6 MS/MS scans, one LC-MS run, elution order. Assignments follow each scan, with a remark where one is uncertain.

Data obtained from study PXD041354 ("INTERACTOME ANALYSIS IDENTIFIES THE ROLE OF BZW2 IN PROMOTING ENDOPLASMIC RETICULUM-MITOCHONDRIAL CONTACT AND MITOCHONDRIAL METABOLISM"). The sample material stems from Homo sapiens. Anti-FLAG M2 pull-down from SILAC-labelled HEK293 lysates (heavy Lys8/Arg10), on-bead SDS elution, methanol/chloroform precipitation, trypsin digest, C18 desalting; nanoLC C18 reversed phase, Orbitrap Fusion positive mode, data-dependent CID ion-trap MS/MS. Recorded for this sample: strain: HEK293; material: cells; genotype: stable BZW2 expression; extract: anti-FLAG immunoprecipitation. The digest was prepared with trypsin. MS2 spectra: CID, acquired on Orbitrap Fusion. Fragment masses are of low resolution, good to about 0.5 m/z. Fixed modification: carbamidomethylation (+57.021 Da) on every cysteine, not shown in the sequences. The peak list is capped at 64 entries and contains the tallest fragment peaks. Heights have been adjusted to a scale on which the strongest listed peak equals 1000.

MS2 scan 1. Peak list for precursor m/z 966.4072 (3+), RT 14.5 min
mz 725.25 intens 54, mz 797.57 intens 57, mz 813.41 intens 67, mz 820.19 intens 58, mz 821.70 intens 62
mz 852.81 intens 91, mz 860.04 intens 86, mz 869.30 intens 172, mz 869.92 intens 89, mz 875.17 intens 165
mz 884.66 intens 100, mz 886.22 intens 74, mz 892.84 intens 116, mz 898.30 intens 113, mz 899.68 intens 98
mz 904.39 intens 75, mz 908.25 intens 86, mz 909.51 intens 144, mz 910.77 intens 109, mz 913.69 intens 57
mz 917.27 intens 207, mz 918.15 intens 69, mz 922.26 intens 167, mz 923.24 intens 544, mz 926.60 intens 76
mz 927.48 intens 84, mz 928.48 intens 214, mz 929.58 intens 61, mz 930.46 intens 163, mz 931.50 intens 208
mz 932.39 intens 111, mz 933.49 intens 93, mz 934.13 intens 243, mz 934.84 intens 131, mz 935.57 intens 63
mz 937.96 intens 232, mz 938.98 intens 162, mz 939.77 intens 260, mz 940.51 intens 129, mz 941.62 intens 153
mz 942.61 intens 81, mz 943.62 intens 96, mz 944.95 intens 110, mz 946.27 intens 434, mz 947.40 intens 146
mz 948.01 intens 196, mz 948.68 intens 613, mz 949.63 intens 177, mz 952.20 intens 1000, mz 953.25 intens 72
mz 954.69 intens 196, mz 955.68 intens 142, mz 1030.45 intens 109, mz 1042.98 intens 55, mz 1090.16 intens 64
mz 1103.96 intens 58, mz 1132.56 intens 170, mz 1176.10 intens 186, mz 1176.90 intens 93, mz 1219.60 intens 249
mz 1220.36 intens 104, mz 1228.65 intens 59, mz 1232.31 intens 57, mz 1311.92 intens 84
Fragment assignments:
  886.22 y(9)
  797.57 y(17)^2+
  937.96 y(20)^2+
  1030.45 y(22)^2+
  1103.96 y(23)^2+
  1176.10 y(25)^2+
  1219.60 y(26)^2+
  923.24 y(30)^3+
  1232.31 b(26)^2+
  1132.56 y(24)^2+ or a(12)
Sequence: [Carbamyl]-SGSGQSSGFGQHGSGSGQSSGFGQHESGSGK (prob. 0.25)

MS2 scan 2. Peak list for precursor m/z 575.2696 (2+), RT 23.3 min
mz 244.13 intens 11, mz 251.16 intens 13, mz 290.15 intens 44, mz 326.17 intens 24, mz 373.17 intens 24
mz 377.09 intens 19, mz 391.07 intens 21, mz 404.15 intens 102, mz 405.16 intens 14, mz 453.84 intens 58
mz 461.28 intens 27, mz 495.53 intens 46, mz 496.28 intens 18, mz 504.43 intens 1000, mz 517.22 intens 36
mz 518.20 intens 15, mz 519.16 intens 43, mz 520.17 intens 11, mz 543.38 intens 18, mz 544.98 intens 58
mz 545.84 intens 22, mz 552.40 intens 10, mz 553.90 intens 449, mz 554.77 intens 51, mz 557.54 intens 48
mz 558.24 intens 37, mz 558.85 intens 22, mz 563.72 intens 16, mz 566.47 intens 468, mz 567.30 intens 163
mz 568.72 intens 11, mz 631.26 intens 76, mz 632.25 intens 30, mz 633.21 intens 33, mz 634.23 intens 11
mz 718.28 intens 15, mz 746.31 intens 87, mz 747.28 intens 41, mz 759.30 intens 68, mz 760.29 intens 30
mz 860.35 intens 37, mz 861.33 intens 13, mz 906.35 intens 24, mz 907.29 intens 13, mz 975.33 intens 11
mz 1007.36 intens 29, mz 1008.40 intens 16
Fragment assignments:
  290.15 y(2)
  404.15 y(3)
  517.22 y(4)
  631.26 y(5)
  759.30 y(6)
  906.35 y(7)
  453.84 y(7)^2+
  1007.36 y(8)
  504.43 y(8)^2+
  391.07 b(3)
  519.16 b(4)
  633.21 b(5)
  746.31 b(6)
  860.35 b(7)
  975.33 b(8)
  373.17 b(3)-H2O
  566.47 prec-H2O^2+
  405.16 y(3) isotope
  518.20 y(4) isotope
  520.17 b(4) isotope
  632.25 y(5) isotope
  634.23 b(5) isotope
  747.28 b(6) isotope
  760.29 y(6) isotope
  861.33 b(7) isotope
  907.29 y(7) isotope
  1008.40 y(8) isotope
Sequence: [Carbamyl]-VTM[Oxidation]QNLNDR (prob. 0.90)
Bonds covered: 8 of 8

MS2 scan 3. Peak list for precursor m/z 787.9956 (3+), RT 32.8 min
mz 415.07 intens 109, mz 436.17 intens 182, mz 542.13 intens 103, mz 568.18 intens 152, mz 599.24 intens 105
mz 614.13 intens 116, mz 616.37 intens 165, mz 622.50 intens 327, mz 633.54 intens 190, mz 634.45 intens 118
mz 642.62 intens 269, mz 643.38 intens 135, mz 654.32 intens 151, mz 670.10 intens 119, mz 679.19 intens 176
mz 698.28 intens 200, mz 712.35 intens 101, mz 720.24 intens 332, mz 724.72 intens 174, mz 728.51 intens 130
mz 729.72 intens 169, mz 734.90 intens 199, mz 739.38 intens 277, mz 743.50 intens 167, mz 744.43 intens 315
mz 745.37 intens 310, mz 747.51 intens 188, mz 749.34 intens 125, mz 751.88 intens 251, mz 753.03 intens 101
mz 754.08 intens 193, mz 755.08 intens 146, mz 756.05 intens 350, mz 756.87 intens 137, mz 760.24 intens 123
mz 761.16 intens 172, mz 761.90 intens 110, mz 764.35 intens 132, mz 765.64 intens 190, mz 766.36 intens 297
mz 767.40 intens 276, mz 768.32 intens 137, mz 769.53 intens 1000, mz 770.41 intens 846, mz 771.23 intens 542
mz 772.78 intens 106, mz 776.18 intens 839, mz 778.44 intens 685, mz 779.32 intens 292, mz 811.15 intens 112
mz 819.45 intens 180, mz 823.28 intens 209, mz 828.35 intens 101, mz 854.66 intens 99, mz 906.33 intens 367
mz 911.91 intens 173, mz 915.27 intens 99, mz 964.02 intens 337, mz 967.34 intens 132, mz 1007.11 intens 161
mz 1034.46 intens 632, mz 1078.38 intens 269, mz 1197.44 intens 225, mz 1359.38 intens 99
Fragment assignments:
  436.17 y(4)
  622.50 y(5)
  679.19 y(6)
  766.36 y(7)
  823.28 y(8)
  967.34 y(10)
  614.13 y(12)^2+
  724.72 y(14)^2+
  654.32 b(7)
  828.35 b(9)
  915.27 b(10)
  1078.38 b(11)
  568.18 b(12)^2+
  698.28 b(14)^2+
  964.02 b(20)^2+
  749.34 y(7)-NH3
Sequence: [Carbamyl]-HGSGSGQSSSYGPYGSGSGWSSSR (prob. 0.70)

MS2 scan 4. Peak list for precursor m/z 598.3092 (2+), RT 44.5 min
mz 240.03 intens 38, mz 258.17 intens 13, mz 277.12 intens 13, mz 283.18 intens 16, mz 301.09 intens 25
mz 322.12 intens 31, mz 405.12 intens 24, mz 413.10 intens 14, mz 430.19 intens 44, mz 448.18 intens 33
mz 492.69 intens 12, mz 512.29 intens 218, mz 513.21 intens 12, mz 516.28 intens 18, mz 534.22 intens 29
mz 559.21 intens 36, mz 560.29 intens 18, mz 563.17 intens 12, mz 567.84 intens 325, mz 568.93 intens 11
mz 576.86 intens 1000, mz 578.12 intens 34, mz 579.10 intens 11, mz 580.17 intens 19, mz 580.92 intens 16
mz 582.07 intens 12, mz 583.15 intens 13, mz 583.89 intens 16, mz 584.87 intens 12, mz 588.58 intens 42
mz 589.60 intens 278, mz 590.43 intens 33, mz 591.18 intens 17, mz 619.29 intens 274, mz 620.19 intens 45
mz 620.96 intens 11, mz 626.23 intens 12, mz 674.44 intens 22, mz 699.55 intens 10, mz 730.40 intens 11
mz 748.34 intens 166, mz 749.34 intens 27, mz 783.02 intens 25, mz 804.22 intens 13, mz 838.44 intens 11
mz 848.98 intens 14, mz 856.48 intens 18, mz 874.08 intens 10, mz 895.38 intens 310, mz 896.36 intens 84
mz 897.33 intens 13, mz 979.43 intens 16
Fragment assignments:
  322.12 y(2)
  619.29 y(5)
  748.34 y(6)
  895.38 y(7)
  512.29 y(8)^2+
  301.09 b(2)
  448.18 b(3)
  674.44 b(5)
  430.19 b(3)-H2O
  559.21 b(4)-H2O
  620.19 y(5) isotope
  749.34 y(6) isotope
  896.36 y(7) isotope
Sequence: [Carbamyl]-EKFEPTVFR (prob. 0.85)
Bonds covered: 6 of 8
Protein: eIF5-mimic protein 1 (BZW2, Q9Y6E2)
Location: 23-31

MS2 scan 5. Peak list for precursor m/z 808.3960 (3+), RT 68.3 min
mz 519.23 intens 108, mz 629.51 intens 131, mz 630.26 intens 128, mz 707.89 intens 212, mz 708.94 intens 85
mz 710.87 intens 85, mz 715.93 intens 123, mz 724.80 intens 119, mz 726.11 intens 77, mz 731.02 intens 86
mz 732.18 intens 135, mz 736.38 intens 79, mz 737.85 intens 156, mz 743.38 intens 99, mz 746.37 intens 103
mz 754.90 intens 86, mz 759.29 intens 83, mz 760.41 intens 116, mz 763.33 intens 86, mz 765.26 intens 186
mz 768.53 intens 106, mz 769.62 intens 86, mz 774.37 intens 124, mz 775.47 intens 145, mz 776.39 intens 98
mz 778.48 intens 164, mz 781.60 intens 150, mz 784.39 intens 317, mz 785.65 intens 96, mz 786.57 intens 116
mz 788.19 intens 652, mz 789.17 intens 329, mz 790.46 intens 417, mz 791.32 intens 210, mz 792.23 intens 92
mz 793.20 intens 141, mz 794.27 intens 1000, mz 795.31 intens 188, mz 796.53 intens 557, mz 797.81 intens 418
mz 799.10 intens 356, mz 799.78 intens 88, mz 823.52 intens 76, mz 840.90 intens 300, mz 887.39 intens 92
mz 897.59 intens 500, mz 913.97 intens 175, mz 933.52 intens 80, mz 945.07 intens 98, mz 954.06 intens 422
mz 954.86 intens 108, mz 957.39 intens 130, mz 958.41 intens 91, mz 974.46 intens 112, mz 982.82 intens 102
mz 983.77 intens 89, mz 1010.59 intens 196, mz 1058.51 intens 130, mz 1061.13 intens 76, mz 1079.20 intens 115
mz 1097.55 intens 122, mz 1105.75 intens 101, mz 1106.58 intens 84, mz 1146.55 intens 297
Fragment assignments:
  887.39 y(7)
  974.46 y(8)
  715.93 y(12)^2+
  784.39 y(13)^2+
  840.90 y(14)^2+
  897.59 y(15)^2+
  954.06 y(16)^2+
  1010.59 y(17)^2+
  1061.13 y(18)^2+
  743.38 b(7)
  933.52 b(17)^2+
Sequence: [Carbamyl]-SGDTLLLLHHGDFSAEEVFHR (prob. 0.35)

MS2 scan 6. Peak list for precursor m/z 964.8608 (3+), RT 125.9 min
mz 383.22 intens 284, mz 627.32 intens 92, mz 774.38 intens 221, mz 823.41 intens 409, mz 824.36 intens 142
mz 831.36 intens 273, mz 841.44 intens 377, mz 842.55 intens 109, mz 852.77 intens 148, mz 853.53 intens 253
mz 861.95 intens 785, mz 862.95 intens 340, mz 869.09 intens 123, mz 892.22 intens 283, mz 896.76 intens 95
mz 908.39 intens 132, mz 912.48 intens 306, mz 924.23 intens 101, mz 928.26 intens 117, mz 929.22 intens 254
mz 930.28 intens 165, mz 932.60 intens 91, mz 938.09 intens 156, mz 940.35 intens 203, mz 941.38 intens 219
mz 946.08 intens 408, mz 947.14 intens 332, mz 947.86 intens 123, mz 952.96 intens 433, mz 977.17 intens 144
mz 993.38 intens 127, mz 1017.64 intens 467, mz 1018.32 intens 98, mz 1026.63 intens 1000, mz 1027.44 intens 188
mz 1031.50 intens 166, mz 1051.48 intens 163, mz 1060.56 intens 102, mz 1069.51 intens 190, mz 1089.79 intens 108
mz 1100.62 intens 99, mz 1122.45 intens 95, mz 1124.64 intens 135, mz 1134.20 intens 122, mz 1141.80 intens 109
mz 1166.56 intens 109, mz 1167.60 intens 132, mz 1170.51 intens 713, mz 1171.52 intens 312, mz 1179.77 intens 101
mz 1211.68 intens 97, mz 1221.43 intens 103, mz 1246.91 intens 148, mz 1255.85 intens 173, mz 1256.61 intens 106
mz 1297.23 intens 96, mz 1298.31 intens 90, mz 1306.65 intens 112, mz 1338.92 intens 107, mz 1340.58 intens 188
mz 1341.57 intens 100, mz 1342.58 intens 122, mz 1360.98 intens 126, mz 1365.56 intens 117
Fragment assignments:
  383.22 y(3)
  774.38 y(6)
  831.36 y(7)
  1100.62 y(10)
  861.95 y(16)^2+
  912.48 y(17)^2+
  977.17 y(18)^2+
  1026.63 y(19)^2+
  627.32 b(6)
  841.44 b(8)
  1069.51 b(10)
  1170.51 b(11)
  1031.50 b(20)^2+
  1060.56 b(21)^2+
  1141.80 b(22)^2+
  1255.85 b(24)^2+
  1306.65 b(25)^2+
  1017.64 y(19)-H2O^2+
  823.41 b(8)-H2O
  1297.23 b(25)-H2O^2+
  824.36 b(8)-H2O isotope
  842.55 b(8) isotope
  1171.52 b(11) isotope
Sequence: EVVEAVTIVETPPMVVVGIVGYVETPR[Label:13C(6)15N(4)] (prob. 0.90)
Bonds covered: 11 of 26
Protein: Large ribosomal subunit protein uL3 (RPL3, P39023)
Location: 71-97